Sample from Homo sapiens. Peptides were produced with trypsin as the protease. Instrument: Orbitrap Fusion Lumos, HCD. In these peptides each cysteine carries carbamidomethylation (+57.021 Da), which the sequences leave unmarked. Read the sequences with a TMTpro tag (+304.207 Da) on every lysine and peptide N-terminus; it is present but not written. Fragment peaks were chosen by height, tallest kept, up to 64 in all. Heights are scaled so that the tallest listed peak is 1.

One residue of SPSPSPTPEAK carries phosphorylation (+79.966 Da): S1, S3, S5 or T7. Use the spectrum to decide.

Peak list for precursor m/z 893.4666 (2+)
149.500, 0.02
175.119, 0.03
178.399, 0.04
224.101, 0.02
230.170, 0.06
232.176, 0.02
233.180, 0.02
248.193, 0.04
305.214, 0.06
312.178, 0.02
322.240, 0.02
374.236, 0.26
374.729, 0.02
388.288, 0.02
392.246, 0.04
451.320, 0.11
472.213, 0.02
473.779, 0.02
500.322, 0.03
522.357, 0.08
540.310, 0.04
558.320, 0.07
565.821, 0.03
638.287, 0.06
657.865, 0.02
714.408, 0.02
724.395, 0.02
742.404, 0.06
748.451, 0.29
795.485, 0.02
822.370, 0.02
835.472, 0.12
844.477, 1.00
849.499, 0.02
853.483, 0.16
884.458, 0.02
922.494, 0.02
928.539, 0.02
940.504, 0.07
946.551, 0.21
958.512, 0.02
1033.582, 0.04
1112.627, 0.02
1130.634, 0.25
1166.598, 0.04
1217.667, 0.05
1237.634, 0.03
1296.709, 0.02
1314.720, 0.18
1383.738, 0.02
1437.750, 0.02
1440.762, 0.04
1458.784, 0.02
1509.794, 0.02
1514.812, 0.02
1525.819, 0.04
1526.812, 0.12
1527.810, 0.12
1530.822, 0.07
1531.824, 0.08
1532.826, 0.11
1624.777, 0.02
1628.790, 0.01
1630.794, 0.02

Checked against b1 at 472.213, y9 at 1217.667 and y10 at 1314.720: S1 fits, no fit for S3. With the modification on S1 there is a fit to y8 at 1130.634, y9 at 1217.667 and y10 at 1314.720; with it on S5 there is not. Judged by y6 at 946.551, y8 at 1130.634 and y10 at 1314.720, the fit is to S1 and not to T7. Site: S1. Peptide: S(ph)PSPSPTPEAK.

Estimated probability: 99%
Fragment ions: 451.32 -> y1; 522.36 -> y2; 748.45 -> y4; 849.50 -> y5; 946.55 -> y6; 473.78 -> y6++; 1033.58 -> y7; 1130.63 -> y8; 565.82 -> y8++; 1217.67 -> y9; 1314.72 -> y10; 657.87 -> y10++; 472.21 -> b1; 928.54 -> y6-H2O; 1112.63 -> y8-H2O; 1296.71 -> y10-H2O; 558.32 -> b3-H3PO4; 638.29 -> b3-H2O; 742.40 -> b5-H3PO4; 822.37 -> b5-H2O; 940.50 -> b7-H3PO4; 1166.60 -> b9-H3PO4; 1237.63 -> b10-H3PO4; 844.48 -> precursor-H3PO4++; 884.46 -> precursor-H2O++; 305.21 -> intact tag